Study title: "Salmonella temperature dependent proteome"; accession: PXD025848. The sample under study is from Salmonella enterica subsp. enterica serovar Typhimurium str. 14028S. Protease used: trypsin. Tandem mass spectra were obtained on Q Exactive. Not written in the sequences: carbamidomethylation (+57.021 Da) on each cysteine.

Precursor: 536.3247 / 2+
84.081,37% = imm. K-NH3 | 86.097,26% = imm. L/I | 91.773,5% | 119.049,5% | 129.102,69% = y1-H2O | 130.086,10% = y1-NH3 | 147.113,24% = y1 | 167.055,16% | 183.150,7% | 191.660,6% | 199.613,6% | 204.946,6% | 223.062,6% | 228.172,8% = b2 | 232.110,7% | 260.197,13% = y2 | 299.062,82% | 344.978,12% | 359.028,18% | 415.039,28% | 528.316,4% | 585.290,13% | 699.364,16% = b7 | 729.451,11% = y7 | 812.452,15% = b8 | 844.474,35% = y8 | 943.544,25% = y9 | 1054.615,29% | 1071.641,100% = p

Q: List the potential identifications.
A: KVDGAEVIIK
P(correct): 99%